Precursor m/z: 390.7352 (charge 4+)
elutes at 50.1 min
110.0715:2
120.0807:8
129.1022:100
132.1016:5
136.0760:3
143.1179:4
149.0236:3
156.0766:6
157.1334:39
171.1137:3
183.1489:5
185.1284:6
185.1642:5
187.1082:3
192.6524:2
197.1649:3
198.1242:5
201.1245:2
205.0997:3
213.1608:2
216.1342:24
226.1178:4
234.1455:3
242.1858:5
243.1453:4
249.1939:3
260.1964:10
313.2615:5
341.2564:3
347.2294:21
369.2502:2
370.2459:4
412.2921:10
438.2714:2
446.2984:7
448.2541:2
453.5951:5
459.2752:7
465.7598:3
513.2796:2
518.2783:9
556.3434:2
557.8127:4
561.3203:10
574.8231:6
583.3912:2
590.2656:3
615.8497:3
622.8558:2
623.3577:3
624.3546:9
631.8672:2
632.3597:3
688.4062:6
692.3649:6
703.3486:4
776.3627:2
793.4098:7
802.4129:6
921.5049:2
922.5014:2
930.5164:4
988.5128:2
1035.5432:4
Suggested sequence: AIKVLNKTMDVSKL
Conf.: confident
Explained intensity: 41% | Cleavages seen: 12 of 13 | Source protein: Proteasome subunit alpha type-4 (PSMA4, P25789) | Organism: Homo sapiens
Matched peaks:
132.1016 y1
157.1334 a2
185.1284 b2
242.1858 y2-H2O
260.1964 y2
341.2564 int IKV
347.2294 y3
412.2921 b4
446.2984 y4
459.2752 y12^3
518.2783 y9^2
557.8127 b10^2
561.3203 y5
574.8231 y10^2
615.8497 y11-NH3^2
624.3546 y11^2
688.4062 y12^2
692.3649 y6
793.4098 y7
921.5049 y8
922.5014 y8+i
1035.5432 y9

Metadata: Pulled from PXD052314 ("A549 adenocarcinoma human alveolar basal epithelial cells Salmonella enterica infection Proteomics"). The study's record names Escherichia coli and Homo sapiens. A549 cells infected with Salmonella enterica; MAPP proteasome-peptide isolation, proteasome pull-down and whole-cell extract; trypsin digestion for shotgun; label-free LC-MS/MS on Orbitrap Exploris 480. These are peptides measured without any protease digest. MS instrument: Orbitrap Exploris 480 | fragmentation: HCD.